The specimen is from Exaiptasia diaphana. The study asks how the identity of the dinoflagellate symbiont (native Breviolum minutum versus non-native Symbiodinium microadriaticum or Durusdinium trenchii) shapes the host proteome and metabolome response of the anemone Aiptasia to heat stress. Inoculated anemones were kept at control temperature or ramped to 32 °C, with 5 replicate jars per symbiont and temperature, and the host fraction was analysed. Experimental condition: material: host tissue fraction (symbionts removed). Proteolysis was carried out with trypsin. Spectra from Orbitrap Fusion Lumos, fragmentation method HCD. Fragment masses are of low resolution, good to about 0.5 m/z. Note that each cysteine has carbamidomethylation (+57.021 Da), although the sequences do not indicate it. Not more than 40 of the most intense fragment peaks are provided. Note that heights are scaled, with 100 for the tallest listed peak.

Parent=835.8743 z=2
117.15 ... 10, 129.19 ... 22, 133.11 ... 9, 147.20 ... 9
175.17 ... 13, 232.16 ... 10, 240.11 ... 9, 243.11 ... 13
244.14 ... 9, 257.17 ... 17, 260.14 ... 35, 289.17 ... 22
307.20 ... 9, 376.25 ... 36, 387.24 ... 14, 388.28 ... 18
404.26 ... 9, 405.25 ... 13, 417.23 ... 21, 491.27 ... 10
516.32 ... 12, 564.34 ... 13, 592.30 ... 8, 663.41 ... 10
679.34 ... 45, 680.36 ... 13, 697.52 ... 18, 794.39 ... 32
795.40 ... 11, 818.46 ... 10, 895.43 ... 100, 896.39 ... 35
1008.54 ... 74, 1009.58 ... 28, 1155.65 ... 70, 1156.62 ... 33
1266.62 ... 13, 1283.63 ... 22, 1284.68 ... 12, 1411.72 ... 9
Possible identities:
#1 VCQQFITDSTDSGGR, high, 99%
PTMs: only the fixed ones
Elemental formula: C67H107N21O27S
Error: -1.5 ppm
Share of listed intensity explained: 80%
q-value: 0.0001
Measured neutral mass: 1669.734 Da
Interpreted peaks: 895.43 [y9] | 1008.54 [y10] | 1155.65 [y11] | 679.34 [y7] | 376.25 [y4] | 260.14 [b2] | 896.39 [y9 iso1] | 1156.62 [y11 iso1] | 794.39 [y8] | 1009.58 [y10 iso1] | 289.17 [y3] | 1283.63 [y12] | 388.28 [b3] | 697.52 [y13-H2O(2+)] | 1266.62 [y12-NH3] | 243.11 [b2-NH3] | 175.17 [y1] | 680.36 [y7 iso1] | 1284.68 [y12 iso1] | 516.32 [b4] | 795.40 [y8 iso1] | 232.16 [y2 or a2] | 663.41 [b5] | 491.27 [y5] | 1411.72 [y13] | 592.30 [y6]